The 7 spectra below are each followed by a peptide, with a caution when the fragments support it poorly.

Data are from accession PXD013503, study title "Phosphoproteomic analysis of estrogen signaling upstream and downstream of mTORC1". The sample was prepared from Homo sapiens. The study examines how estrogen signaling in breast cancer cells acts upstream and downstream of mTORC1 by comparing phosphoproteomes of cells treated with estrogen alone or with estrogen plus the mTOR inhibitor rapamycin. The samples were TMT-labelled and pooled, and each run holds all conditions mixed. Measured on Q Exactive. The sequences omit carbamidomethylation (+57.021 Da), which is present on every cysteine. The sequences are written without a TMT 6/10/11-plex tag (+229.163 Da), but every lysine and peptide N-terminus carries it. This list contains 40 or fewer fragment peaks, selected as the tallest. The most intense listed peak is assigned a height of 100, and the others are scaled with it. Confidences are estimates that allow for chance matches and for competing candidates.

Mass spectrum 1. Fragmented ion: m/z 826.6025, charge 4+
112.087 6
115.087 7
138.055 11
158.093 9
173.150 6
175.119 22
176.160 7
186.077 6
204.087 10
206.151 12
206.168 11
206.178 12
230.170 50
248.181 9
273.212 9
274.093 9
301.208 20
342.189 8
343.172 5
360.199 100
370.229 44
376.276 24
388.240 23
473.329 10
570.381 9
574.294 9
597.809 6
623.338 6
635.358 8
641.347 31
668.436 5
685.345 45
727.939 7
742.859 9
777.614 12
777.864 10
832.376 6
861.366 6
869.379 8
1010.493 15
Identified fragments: none
Interpretation: unidentified

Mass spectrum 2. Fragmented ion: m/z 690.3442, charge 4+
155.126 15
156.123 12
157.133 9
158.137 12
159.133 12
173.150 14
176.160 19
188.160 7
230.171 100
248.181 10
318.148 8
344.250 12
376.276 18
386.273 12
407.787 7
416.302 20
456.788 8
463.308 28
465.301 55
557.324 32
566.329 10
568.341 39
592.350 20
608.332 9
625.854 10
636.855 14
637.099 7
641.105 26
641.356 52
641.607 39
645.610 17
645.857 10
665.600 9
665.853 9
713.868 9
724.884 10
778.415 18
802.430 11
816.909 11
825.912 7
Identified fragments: 376.276 = y1, 463.308 = y2, 592.350 = y3, 778.415 = y5, 568.341 = y6++, 625.854 = y7++, 386.273 = b1, 407.787 = b3++, 465.301 = b4++, 724.884 = y9-H3PO4++, 456.788 = b4-NH3++, 557.324 = b6-H3PO4++, 665.600 = precursor-H3PO4++++, 230.171 = tag ion, 665.853 = precursor-H3PO4++++ 13C
Interpretation: RKADS(ph)DS(ph)EDKGEESK selected as M+1 (very high, 99%)

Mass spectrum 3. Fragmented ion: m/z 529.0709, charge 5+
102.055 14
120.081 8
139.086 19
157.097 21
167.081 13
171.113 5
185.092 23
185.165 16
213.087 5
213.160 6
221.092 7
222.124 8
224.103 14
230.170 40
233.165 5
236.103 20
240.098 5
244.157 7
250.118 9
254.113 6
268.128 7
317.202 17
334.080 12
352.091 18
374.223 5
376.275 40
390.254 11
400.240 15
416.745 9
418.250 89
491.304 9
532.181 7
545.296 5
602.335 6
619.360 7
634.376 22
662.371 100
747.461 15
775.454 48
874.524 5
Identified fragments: 376.275 = y1, 491.304 = y2, 619.360 = y3, 416.745 = y5++, 545.296 = y7++, 317.202 = b1, 418.250 = b2, 662.371 = b4, 775.454 = b5, 874.524 = b6, 602.335 = y3-NH3, 400.240 = b2-H2O, 390.254 = a2, 634.376 = a4, 747.461 = a5, 157.097 = int PS-CO, 167.081 = int PS-H2O, 185.092 = int PS, 185.165 = int IV-CO, 213.160 = int IV, 334.080 = int PSS(ph)-H2O, 352.091 = int PSS(ph), 102.055 = Imm-E, 120.081 = Imm-F, 230.170 = tag ion
Interpretation: STPFIVPSS(ph)PTEQEGRQDK (moderate, 70%); alternatively STPFIVPS(ph)SPTEQEGRQDK (very low, 20%); alternatively STPFIVPSSPT(ph)EQEGRQDK (very low, 10%)
The fragments leave the site open.

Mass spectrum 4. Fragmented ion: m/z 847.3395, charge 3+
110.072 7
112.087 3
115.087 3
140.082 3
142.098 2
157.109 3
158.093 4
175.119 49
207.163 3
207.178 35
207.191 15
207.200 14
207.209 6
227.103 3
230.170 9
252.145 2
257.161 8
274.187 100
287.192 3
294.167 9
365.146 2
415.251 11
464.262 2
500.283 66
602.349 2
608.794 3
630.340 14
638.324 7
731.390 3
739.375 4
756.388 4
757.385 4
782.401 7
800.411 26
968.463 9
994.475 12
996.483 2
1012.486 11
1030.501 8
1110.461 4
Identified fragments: 175.119 = y1, 274.187 = y2, 500.283 = y4, 287.192 = b1, 415.251 = b2, 630.340 = b4, 731.390 = b5, 1110.461 = b8, 157.109 = y1-H2O, 158.093 = y1-NH3, 257.161 = y2-NH3, 757.385 = y7-H3PO4, 800.411 = b6-H3PO4, 1012.486 = b8-H3PO4, 602.349 = a4, 227.103 = int PE, 294.167 = int HR, 110.072 = Imm-H, 112.087 = Imm-R-NH3, 230.170 = tag ion
Interpretation: GQSQTS(ph)PDHRS(ph)DTSS(ph)PEVR (moderate, 80%); alternatively GQSQTS(ph)PDHRS(ph)DTS(ph)SPEVR (very low, 5%)
The fragments leave the site open.

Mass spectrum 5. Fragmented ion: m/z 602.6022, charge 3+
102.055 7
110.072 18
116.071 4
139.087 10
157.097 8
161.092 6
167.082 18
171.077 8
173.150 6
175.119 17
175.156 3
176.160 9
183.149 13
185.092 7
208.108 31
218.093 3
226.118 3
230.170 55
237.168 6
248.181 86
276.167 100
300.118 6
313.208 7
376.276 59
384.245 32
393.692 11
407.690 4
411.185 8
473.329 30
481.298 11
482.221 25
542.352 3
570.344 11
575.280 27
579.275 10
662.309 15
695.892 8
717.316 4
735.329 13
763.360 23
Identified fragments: 175.119 = y1, 276.167 = y2, 575.280 = y5, 662.309 = y6, 763.360 = y7, 411.185 = b1, 482.221 = b2, 579.275 = b3, 384.245 = b2-H3PO4, 481.298 = b3-H3PO4, 735.329 = b5-H3PO4, 300.118 = int PSD, 230.170 = tag ion
Interpretation: T(ph)APSS(ph)PLTSPSDTR (moderate, 80%); alternatively T(ph)APS(ph)SPLTSPSDTR (very low, 20%)
The fragments leave the site open.

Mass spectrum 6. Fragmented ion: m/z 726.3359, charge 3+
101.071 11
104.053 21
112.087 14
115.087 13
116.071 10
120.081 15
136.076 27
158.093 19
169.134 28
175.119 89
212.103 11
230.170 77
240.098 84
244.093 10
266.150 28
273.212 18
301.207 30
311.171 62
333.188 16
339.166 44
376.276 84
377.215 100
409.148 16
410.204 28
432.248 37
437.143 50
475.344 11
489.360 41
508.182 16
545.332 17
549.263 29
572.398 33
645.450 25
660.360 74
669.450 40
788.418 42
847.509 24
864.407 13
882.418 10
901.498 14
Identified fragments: none
Interpretation: unassigned

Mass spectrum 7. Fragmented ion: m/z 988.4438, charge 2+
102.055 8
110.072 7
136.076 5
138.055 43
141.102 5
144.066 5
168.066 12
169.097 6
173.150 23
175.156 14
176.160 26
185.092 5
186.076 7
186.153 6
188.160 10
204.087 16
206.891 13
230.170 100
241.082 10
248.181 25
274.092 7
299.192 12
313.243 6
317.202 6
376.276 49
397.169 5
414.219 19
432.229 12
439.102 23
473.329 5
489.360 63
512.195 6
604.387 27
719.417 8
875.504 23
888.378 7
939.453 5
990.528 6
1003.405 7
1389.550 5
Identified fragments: 376.276 = y1, 489.360 = y2, 604.387 = y3, 719.417 = y4, 875.504 = y6, 990.528 = y7, 397.169 = b1, 512.195 = b2, 414.219 = b2-H3PO4, 888.378 = b6-H3PO4, 1003.405 = b7-H3PO4, 1389.550 = b11-H3PO4, 939.453 = precursor-H3PO4++, 102.055 = Imm-E, 230.170 = tag ion
Interpretation: S(ph)DEETDDGVDDLK (high, 90%); alternatively SDEET(ph)DDGVDDLK (very low, 10%)
The fragments leave the site open.